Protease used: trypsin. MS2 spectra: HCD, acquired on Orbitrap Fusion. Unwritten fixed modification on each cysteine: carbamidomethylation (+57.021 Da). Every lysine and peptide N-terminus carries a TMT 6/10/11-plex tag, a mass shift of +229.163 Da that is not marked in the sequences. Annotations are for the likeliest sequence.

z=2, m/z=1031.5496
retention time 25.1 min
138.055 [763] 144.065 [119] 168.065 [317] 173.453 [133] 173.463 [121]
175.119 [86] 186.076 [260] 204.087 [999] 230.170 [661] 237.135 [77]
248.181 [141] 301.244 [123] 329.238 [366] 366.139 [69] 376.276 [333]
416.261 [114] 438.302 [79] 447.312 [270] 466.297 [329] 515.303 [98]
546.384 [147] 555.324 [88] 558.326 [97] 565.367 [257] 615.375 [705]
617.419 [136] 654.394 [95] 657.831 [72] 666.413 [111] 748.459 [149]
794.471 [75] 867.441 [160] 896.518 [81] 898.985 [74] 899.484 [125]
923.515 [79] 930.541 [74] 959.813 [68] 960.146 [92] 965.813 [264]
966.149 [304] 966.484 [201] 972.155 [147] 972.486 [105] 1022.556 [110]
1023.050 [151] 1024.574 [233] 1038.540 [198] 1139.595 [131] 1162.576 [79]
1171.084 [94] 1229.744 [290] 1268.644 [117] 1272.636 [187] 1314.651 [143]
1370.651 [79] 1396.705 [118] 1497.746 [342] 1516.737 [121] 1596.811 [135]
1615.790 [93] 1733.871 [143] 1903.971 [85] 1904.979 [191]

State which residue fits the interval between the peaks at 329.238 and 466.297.
Observed difference: 137.059. Matching residue: histidine (H). Residue mass: 137.059.

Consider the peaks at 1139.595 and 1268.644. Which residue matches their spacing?
A difference of 129.049 is observed; it matches glutamate (E), residue mass 129.043.

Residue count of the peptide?
Its length is 14 residues.

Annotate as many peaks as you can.
376.276 y1 | 447.312 y2 | 546.384 y3 | 617.419 y4 | 748.459 y5 | 1024.574 y7 | 1139.595 y8 | 1268.644 y9 | 1396.705 y10 | 1497.746 y11 | 1596.811 y12 | 1733.871 y13 | 867.441 y13++ | 329.238 b1 | 466.297 b2 | 565.367 b3 | 666.413 b4 | 794.471 b5 | 923.515 b6 | 1038.540 b7 | 1314.651 b9 | 657.831 b9++ | 1516.737 b11 | 1615.790 b12 | 301.244 a1 | 438.302 a2 | 1022.556 precursor-H2O++ | 1023.050 precursor-NH3++ | 230.170 whole tag

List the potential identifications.
VHVTQEDFEMAVAK
Certainty: 0.90
Close rivals: none